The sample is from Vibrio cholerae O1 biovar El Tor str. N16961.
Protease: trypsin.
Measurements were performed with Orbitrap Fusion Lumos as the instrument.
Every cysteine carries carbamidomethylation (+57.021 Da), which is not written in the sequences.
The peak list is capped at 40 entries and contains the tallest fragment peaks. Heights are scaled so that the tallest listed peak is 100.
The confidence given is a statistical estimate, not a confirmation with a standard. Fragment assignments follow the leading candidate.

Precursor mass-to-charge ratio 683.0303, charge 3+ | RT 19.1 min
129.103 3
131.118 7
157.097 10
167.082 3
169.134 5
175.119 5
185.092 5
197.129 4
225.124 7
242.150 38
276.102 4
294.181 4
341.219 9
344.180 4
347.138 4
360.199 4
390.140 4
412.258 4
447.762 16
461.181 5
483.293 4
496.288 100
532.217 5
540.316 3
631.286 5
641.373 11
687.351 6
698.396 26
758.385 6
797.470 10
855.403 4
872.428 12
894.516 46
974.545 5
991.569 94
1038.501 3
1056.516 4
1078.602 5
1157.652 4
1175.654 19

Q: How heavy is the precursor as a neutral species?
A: Neutral mass: 2046.069 Da; formula: (m/z − 1.00728) × 3.

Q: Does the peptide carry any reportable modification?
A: Yes, this peptide carries oxidation on M7.

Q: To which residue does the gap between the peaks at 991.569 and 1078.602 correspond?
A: The separation is 87.033, consistent with serine (S) at residue mass 87.032.

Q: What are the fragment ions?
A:
mz,ion
496.288,y10++
991.569,y10
894.516,y9
242.150,b2
698.396,y7
1175.654,y12
447.762,y9++
872.428,b9
641.373,y6
157.097,internal VG
797.470,y8
341.219,b3
225.124,b2-NH3
687.351,b7
758.385,b8
169.134,internal PV-CO
185.092,internal PS
974.545,y10-NH3
1078.602,y11
175.119,y1
294.181,internal PPV
197.129,internal PV
412.258,b4
347.138,internal AAGM(+15.99)
276.102,internal AGM(+15.99)
1056.516,b11
483.293,b5
1157.652,y12-H2O
360.199,y3
855.403,b9-NH3
1038.501,b11-H2O
167.082,internal PS-H2O
129.103,internal VG-CO
540.316,b6

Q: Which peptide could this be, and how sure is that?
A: LQVAAGM(+15.99)ANPSPPVGPALGQR
Chance of being right: 0.99
Alternative assignments: none

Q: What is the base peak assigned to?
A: m/z 496.288 corresponds to y10++, i.e. the last 10 residues (PPVGPALGQR), charge 2+.

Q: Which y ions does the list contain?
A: y1, y3, y6, y7, y8, y9, y10, y11 and y12.

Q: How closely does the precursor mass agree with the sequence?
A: The calculated m/z is 683.0300, so the error is +0.5 ppm.

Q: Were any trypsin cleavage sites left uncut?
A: None.